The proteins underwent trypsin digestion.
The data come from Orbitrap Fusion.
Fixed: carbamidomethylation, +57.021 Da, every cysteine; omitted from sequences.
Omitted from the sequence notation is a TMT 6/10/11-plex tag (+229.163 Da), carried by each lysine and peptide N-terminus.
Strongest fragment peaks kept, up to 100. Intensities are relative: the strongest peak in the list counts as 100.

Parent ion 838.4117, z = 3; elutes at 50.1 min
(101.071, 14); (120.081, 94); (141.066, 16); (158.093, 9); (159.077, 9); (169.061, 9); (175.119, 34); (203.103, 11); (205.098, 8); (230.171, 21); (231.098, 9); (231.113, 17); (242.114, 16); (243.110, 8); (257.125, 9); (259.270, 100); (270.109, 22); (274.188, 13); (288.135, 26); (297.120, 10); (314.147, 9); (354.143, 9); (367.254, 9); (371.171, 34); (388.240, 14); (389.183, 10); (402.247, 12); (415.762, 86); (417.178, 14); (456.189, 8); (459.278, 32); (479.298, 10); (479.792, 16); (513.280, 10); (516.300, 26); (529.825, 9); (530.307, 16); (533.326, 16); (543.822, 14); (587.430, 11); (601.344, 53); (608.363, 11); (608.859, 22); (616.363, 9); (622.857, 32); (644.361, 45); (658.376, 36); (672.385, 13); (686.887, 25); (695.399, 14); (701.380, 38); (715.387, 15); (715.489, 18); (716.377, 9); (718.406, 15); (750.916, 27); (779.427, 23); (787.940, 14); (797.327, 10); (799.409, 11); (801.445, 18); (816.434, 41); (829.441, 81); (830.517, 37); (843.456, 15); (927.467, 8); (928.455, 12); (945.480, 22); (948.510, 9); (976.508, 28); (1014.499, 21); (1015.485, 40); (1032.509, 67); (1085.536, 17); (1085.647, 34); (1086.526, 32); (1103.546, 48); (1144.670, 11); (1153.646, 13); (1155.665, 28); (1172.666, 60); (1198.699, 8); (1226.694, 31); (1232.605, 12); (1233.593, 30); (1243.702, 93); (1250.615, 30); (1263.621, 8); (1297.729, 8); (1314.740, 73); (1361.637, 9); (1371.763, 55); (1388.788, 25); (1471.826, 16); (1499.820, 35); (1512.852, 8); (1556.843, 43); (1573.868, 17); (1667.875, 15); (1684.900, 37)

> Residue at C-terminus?
That is arginine (R).

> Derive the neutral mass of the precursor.
2512.213 Da [(m/z − 1.00728) × 3].

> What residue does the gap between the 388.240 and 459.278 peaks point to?
That is a gap of 71.038, so it matches alanine (A) (residue mass 71.037).

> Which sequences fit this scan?
SAAGQGQFGTEFASETNAQQVR
Reliability: 0.99

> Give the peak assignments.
{"Q immonium": 101.071, "F immonium": 120.081, "y(1)-17": 158.093, "y(1)": 175.119, "intact tag": 230.171, "GQG internal": 243.110, "AGQ internal": 257.125, "y(2)": 274.188, "QGQ internal": 314.147, "GQGQ internal": 371.171, "b(2)": 388.240, "y(3)": 402.247, "b(3)": 459.278, "y(4)-17": 513.280, "b(4)": 516.300, "y(4)": 530.307, "y(5)": 601.344, "a(5)": 616.363, "b(5)": 644.361, "b(6)": 701.380, "y(6)": 715.387, "y(7)-17": 799.409, "a(7)": 801.445, "y(7)": 816.434, "b(7)": 829.441, "y(8)-18": 927.467, "y(8)-17": 928.455, "y(8)": 945.480, "a(8)": 948.510, "b(8)": 976.508, "y(9)-18": 1014.499, "y(9)-17": 1015.485, "y(9)": 1032.509, "y(10)-18": 1085.536, "y(10)-17": 1086.526, "y(10)": 1103.546, "y(11)-18": 1232.605, "y(11)-17": 1233.593, "y(11)": 1250.615, "b(11)": 1263.621, "y(12)-18": 1361.637}

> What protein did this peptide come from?
Small, acid-soluble spore protein gamma-type (sspE, P07784), residues 22 to 43.

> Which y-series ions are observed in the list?
y1, y2, y3, y4, y5, y6, y7, y8, y9, y10 and y11.